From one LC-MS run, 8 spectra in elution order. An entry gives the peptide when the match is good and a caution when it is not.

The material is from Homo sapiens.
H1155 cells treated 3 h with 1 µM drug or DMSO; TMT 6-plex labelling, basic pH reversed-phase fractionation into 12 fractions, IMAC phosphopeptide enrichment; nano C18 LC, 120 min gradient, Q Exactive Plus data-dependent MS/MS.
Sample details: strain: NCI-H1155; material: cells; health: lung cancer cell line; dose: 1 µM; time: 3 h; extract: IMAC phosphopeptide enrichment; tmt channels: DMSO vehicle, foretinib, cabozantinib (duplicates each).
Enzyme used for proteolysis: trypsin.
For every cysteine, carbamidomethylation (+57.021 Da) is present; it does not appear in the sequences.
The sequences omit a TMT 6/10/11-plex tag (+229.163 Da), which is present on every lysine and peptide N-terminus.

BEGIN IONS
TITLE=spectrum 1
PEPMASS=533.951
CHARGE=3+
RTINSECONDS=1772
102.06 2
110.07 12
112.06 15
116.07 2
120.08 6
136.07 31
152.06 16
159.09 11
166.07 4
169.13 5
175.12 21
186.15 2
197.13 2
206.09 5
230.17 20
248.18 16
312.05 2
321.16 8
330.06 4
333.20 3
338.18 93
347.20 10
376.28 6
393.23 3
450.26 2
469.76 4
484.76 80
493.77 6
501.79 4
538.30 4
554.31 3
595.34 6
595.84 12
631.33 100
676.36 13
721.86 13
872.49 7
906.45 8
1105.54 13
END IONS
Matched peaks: 175.12 [y1 +R], 338.18 [y2 +Y], 906.45 [y7], 393.23 [b1 +Y], 450.26 [b2 +G], 347.20 [b4++ +SR], 538.30 [b7++ +PVW], 631.33 [b9++ +AD], 321.16 [y2-NH3], 676.36 [b4-NH3], 872.49 [b6-NH3], 169.13 [internal PV-CO], 197.13 [internal PV], 159.09 [immonium W], 230.17 [whole tag]
Match: YGSRPVWADYR at M+1
Conf.: strong
Modifications: only the fixed ones | Stretches of unproven order: S3-R4, P5-W7, A8-D9

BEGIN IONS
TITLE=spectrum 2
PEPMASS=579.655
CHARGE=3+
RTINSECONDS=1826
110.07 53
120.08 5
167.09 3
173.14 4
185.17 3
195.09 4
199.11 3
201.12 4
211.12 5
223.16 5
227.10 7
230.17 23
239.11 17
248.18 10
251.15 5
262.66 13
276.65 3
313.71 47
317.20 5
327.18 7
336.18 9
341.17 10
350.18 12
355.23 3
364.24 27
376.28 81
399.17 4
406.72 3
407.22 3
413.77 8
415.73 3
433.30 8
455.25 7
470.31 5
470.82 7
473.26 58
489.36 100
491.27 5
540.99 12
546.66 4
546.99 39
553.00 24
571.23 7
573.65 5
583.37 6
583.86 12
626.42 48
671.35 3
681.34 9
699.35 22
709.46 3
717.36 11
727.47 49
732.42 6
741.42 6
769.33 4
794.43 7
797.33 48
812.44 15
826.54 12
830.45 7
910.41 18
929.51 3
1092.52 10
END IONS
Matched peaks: 376.28 [y1 +K], 489.36 [y2 +L], 626.42 [y3 +H], 313.71 [y3++], 727.47 [y4 +T], 364.24 [y4++], 826.54 [y5 +V], 413.77 [y5++], 470.31 [y6++ +L], 583.37 [y8++ +PE], 317.20 [b1 +S], 571.23 [b3 +SS(+79.97)], 797.33 [b5 +PE], 910.41 [b6 +L], 709.46 [y4-H2O], 355.23 [y4-H2O++], 473.26 [b3-H3PO4], 699.35 [b5-H3PO4], 812.44 [b6-H3PO4], 1092.52 [b8-H2O], 769.33 [a5], 546.66 [precursor-H3PO4+++], 573.65 [precursor-NH3+++], 199.11 [internal PE-CO], 201.12 [internal VT], 211.12 [internal TH-CO], 223.16 [internal HL-CO], 227.10 [internal PE], 239.11 [internal TH], 251.15 [internal HL], 110.07 [immonium H], 230.17 [whole tag], 470.82 [y6++ isotope], 546.99 [precursor-H3PO4+++ isotope], 583.86 [y8++ isotope]
Match: SSS(+79.97)PELVTHLK at M+1
Conf.: moderate
Not ruled out: SS(+79.97)SPELVTHLK at M+1 [very weak]
Protein match: Rho GTPase-activating protein 1 (ARHGAP1, Q07960) | Taxon: Homo sapiens

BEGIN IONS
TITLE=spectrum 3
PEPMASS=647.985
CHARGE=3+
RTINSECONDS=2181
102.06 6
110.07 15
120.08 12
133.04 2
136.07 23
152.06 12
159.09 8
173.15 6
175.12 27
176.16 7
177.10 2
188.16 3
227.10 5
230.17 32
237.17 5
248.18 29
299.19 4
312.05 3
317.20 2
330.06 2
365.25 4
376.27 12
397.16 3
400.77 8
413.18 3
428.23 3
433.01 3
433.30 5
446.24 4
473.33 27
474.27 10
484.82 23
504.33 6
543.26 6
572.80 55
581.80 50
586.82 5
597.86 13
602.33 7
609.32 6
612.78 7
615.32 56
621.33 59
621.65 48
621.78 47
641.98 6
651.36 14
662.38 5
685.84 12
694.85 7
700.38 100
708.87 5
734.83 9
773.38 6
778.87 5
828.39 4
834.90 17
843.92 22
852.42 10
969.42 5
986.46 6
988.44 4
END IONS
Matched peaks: 175.12 [y1 +R], 474.27 [y3 +WL], 700.38 [y5 +PE], 586.82 [y7++ +KD], 651.36 [y8++ +E], 708.87 [y9++ +D], 773.38 [y10++ +E], 397.16 [b1 +S(+79.97)], 621.78 [b6++], 734.83 [b8++ +PE], 428.23 [b2-H3PO4], 543.26 [b3-H3PO4], 572.80 [b6-H3PO4++], 612.78 [b6-H2O++], 621.33 [b7-H3PO4++], 685.84 [b8-H3PO4++], 778.87 [b9-H3PO4++], 615.32 [precursor-H3PO4+++], 641.98 [precursor-H2O+++], 227.10 [internal PE], 413.18 [internal PEW], 602.33 [internal DEK], 102.06 [immonium E], 159.09 [immonium W], 230.17 [whole tag]
Match: S(+79.97)EDEKDPEWLR
Conf.: very strong
Modifications: phosphorylation on S1 | Protein match: Polycomb protein SUZ12 (SUZ12, Q15022) | Taxon: Homo sapiens | Cleavage: one end was not made by the enzyme | Stretches of unproven order: K5-D6, P7-E8, W9-L10

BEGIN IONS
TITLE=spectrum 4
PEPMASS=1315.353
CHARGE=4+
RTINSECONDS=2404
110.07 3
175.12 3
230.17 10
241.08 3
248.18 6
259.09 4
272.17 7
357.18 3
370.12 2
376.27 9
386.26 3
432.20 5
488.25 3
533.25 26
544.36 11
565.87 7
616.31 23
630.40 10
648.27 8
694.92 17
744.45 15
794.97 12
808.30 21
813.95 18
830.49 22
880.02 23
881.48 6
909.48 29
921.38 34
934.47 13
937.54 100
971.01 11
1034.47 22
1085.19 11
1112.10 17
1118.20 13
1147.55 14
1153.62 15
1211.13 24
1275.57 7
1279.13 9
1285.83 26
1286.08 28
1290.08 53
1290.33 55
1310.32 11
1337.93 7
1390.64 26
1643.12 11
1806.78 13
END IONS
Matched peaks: 175.12 [y1 +R], 272.17 [y2 +P], 432.20 [y3 +C], 533.25 [y4 +T], 648.27 [y5 +D], 808.30 [y6 +C], 921.38 [y7 +L], 1034.47 [y8 +I], 1147.55 [y9 +I], 1390.64 [y12 +GGE], 1806.78 [y15 +CQQ], 565.87 [b4++], 630.40 [b5++ +E], 694.92 [b6++ +E], 744.45 [b7++ +V], 794.97 [b8++ +T], 830.49 [b9++ +A], 880.02 [b10++ +V], 937.54 [b11++ +D], 1112.10 [b14++ +GYE], 1153.62 [b15-H3PO4++], 1211.13 [b16-H3PO4++], 241.08 [internal EE-H2O], 259.09 [internal EE], 110.07 [immonium H], 230.17 [whole tag]
Match: KKGEEEVTAVDGYET(+79.97)DHQDYCEVCQQGGEIILCDTCPR at M+2
Conf.: weak
Not ruled out: KKGEEEVTAVDGYETDHQDY(+79.97)CEVCQQGGEIILCDTCPR at M+2 [very weak]; KKGEEEVTAVDGY(+79.97)ETDHQDYCEVCQQGGEIILCDTCPR at M+2 [very weak]
Protein match: Chromodomain-helicase-DNA-binding protein 4 (CHD4, Q14839) | Taxon: Homo sapiens

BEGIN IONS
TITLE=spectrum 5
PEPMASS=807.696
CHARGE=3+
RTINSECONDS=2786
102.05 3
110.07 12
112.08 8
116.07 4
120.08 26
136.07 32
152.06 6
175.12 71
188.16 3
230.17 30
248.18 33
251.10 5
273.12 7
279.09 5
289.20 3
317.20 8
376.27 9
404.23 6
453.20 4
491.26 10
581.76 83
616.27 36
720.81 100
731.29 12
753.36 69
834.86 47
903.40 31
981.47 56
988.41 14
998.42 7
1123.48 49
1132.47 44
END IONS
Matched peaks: 175.12 [y1 +R], 453.20 [y3 +YD], 616.27 [y4 +Y], 731.29 [y5 +D], 581.76 [y8++ +FQR], 720.81 [y10++ +YD], 834.86 [y12++ +LD], 317.20 [b1 +S], 404.23 [b2 +S], 491.26 [b3 +S], 753.36 [b5 +FD], 981.47 [b7 +LD], 903.40 [b13++], 273.12 [y2-NH3], 998.42 [y7-NH3], 289.20 [a1], 251.10 [internal DY-CO], 279.09 [internal DY], 112.08 [immonium R-NH3], 120.08 [immonium F], 136.07 [immonium Y], 230.17 [whole tag]
Match: SSSFDLDYDFQRDYYDR
Conf.: very strong
Modifications: only the fixed ones | Protein match: Heterogeneous nuclear ribonucleoproteins C1/C2 (HNRNPC, P07910) | Taxon: Homo sapiens | Cleavage: one end was not made by the enzyme | Stretches of unproven order: F4-D5, L6-D7, Y8-D9, F10-R12, Y15-D16

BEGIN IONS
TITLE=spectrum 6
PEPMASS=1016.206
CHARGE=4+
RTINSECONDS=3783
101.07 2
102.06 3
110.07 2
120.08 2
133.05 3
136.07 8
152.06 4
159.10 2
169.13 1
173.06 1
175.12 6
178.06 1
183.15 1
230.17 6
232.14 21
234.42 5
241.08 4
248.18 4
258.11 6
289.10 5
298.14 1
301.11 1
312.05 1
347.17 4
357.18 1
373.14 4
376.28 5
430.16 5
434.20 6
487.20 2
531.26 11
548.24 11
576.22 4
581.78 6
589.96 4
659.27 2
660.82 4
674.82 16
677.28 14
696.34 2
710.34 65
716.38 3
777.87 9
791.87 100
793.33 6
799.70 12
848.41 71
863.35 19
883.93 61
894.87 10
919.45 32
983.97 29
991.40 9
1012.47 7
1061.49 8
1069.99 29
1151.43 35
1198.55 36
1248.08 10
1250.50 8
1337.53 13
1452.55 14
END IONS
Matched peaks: 175.12 [y1 +R], 232.14 [y2 +G], 347.17 [y3 +D], 434.20 [y4 +S], 548.24 [y5 +N], 677.28 [y6 +E], 863.35 [y8 +AD], 991.40 [y9 +Q], 1151.43 [y10 +C], 576.22 [y10++], 1250.50 [y11 +V], 1337.53 [y12 +S], 1452.55 [y13 +D], 716.38 [b4], 1061.49 [b7 +ETD], 531.26 [b7++], 581.78 [b8++ +T], 674.82 [b9++ +W], 710.34 [b10++ +A], 791.87 [b11++ +Y], 848.41 [b12++ +I], 883.93 [b13++ +A], 919.45 [b14++ +A], 983.97 [b15++ +E], 1012.47 [b16++ +G], 1069.99 [b17++ +D], 1198.55 [b19++ +QE], 1248.08 [b20++ +V], 659.27 [y6-H2O], 487.20 [y9-H2O++], 173.06 [internal GD], 258.11 [internal QE], 289.10 [internal CQ], 301.11 [internal GDQ], 357.18 [internal QEV], 373.14 [internal DQE], 430.16 [internal EGDQ], 101.07 [immonium Q], 102.06 [immonium E], 136.07 [immonium Y], 230.17 [whole tag]
Match: NTRDETDTWAYIAAEGDQEVLDSVCQADENSDGR at M+2
Conf.: very strong
Modifications: only the fixed ones | Protein match: M-phase phosphoprotein 8 (MPHOSPH8, Q99549) | Taxon: Homo sapiens | Stretches of unproven order: N1-D4, E5-D7, Q18-E19, A27-D28

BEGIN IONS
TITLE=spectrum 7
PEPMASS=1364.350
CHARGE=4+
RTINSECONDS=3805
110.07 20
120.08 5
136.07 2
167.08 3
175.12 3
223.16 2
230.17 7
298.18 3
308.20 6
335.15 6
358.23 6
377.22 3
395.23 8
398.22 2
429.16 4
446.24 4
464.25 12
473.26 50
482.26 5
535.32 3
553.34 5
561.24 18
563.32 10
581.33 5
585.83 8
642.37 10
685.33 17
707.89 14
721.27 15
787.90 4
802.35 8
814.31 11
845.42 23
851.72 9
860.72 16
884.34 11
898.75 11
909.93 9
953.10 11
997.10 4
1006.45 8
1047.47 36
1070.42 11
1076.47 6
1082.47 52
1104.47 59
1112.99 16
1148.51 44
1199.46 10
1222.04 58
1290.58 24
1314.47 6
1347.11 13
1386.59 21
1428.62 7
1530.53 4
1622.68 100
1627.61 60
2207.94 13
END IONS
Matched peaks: 175.12 [y1 +R], 335.15 [y2 +C], 561.24 [y4 +PE], 721.27 [y5 +C], 884.34 [y6 +Y], 1070.42 [y7 +W], 1199.46 [y8 +E], 1627.61 [y12], 814.31 [y12++], 2207.94 [y18], 1104.47 [y18++], 1076.47 [y26+++], 358.23 [b1 +Q], 473.26 [b2 +D], 685.33 [b4 +PD], 585.83 [b6++ +KQ], 642.37 [b7++ +L], 707.89 [b8++ +M], 787.90 [b9++ +C], 845.42 [b10++ +D], 909.93 [b11++ +E], 1047.47 [b13++ +CD], 1112.99 [b14++ +M], 1148.51 [b15++ +A], 1222.04 [b16++ +F], 1290.58 [b17++ +H], 860.72 [b17+++], 1347.11 [b18++ +I], 298.18 [internal PLS], 308.20 [internal PPL], 395.23 [internal PPLS], 398.22 [internal FHI], 429.16 [internal PSED], 482.26 [internal PPLSS], 581.33 [internal PPLSSV], 110.07 [immonium H], 120.08 [immonium F], 230.17 [whole tag]
Match: QDPDKQLMCDECDMAFHIYCLDPPLSSVPSEDEWYCPECR at M+3
Conf.: very strong
Modifications: only the fixed ones | Protein match: E3 ubiquitin-protein ligase UHRF1 (UHRF1, Q96T88) | Taxon: Homo sapiens | Stretches of unproven order: P3-D4, K5-Q6, C12-D13, Y19-D22, P23-V28, P29-D32, P37-E38

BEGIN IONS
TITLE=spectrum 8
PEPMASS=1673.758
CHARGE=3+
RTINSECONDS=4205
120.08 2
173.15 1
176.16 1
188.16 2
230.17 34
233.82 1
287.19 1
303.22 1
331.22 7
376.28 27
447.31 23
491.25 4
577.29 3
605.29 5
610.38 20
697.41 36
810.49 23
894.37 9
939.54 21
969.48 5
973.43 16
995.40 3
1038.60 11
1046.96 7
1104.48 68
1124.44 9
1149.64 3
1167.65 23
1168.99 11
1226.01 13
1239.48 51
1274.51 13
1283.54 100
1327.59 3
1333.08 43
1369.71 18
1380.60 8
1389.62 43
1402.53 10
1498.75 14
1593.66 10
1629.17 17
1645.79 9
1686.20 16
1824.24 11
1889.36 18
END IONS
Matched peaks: 376.28 [y1 +K], 447.31 [y2 +A], 610.38 [y3 +Y], 697.41 [y4 +S], 810.49 [y5 +L], 939.54 [y6 +E], 1038.60 [y7 +V], 1167.65 [y8 +E], 1369.71 [y10 +SD], 1498.75 [y11 +E], 1645.79 [y12 +F], 331.22 [b1 +T], 491.25 [b2 +C], 605.29 [b3 +N], 894.37 [b5 +CE], 995.40 [b6 +T], 1124.44 [b7 +E], 1239.48 [b8 +D], 1402.53 [b9 +Y], 973.43 [b12++ +GEK], 1046.96 [b13++ +F], 1104.48 [b14++ +D], 1168.99 [b15++ +E], 1226.01 [b16++ +N], 1283.54 [b17++ +D], 1333.08 [b18++ +V], 1389.62 [b19++ +I], 1686.20 [b24++], 1149.64 [y8-H2O], 1274.51 [b17-H2O++], 1380.60 [b19-H2O++], 303.22 [a1], 577.29 [a3], 120.08 [immonium F], 230.17 [whole tag]
Match: TCNCETEDYGEKFDENDVITCFANFESDEVELSYAK at M+3
Conf.: moderate
Not ruled out: TCNCETEDYGEKFDENDVITCFAN(+0.98)FESDEVELSYAK at M+2 [very weak]
Protein match: Heterogeneous nuclear ribonucleoprotein U (HNRNPU, Q00839) | Taxon: Homo sapiens